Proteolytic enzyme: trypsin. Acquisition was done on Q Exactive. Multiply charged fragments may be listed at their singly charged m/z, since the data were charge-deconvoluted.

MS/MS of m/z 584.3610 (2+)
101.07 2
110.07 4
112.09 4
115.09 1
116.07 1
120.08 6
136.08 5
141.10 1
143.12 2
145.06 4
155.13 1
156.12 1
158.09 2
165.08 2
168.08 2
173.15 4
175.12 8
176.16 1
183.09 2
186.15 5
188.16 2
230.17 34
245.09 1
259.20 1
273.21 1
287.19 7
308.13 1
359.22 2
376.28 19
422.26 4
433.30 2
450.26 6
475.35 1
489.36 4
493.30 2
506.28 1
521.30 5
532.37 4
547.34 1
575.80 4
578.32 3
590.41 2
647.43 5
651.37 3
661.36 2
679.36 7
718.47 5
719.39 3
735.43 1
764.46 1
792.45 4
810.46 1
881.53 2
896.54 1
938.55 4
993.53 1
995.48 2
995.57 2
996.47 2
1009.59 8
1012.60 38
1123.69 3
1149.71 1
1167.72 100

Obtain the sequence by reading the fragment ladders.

With a charge of 2+, the precursor at m/z 584.3610 amounts to 1166.707 Da as a neutral molecule.

Beginning at water plus a proton (19.018), read the y ions from the C-terminus:
y1 376.28: +357.26 = K(+229.16)
y2 489.36: +113.08 = L/I
y3 590.41: +101.05 = T
y4 647.43: +57.02 = G
y5 718.47: +71.04 = A
y6 881.53: +163.06 = Y
Difference between MH+ and the last y ion: 286.18 = G with the terminal +229.16

b series | from N-terminus | start H+ (1.007):
b1 287.19: +286.18 = G with the terminal +229.16
b2 450.26: +163.07 = Y
b3 521.30: +71.04 = A
b4 578.32: +57.02 = G
b5 679.36: +101.04 = T
b6 792.45: +113.09 = L/I
How far from the last b ion to MH+ minus water? 357.25 = K(+229.16)

The sequence assigned to this spectrum is (+229.16)-GYAGTIK(+229.16), and its computed mass is 1166.707 Da. The steps do not tell L from I, so the letters chosen there are not shown by the ladders.

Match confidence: 99%
Fragment ions: parent 1167.72; intact tag 230.17; y1 376.28; b5 679.36; b1 287.19; b2 450.26; Imm-Y 136.08; y4 647.43; b3 521.30; y5 718.47; a2 422.26; b6 792.45; y2 489.36; b4 578.32; a5 651.37; y6 881.53; y3 590.41; a3 493.30; b5-H2O 661.36; a1 259.20; a6 764.46